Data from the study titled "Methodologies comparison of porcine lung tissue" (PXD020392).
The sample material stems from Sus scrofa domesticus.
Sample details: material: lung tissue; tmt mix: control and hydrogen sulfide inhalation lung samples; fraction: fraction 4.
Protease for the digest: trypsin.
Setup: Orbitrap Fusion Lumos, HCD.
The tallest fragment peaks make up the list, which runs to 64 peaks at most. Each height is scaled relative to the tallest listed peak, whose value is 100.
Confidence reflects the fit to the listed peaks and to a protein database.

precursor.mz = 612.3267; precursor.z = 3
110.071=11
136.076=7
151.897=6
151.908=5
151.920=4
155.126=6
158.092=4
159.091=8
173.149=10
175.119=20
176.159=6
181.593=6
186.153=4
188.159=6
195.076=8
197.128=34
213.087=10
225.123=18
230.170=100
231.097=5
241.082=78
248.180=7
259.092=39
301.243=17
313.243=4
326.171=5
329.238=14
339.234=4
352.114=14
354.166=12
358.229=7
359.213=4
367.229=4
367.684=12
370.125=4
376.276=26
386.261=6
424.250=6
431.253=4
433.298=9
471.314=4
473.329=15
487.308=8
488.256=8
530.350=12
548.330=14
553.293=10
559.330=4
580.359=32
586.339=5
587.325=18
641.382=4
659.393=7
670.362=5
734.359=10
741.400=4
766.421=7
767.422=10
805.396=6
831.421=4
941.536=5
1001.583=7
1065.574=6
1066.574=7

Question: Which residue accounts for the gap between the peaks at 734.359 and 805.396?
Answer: Observed 71.037, residue mass 71.037, matched to alanine (A).

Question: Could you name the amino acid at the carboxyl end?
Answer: It is lysine (K).

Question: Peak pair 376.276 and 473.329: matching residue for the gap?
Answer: The spacing comes out at 97.053. That corresponds to proline (P), residue mass 97.053.

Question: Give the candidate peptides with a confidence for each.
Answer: [TMT6plex]-EEVM[Oxidation]AATQAEGPK[TMT6plex]
Probability: 99%
Other candidates: -

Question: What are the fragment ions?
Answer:
230.170 cleaved tag
359.213 b1
376.276 y1
473.329 y2
488.256 b2
530.350 y3
559.330 a3
587.325 b3
641.382 y4-H2O
659.393 y4
670.362 b4-CH4SO
734.359 b4
741.400 b5-CH4SO
805.396 b5

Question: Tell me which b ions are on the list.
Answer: b1, b2, b3, b4 and b5.

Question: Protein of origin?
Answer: Peptidylprolyl isomerase domain and WD repeat-containing protein 1 (PPWD1, F1SKT8), residues 476 to 488.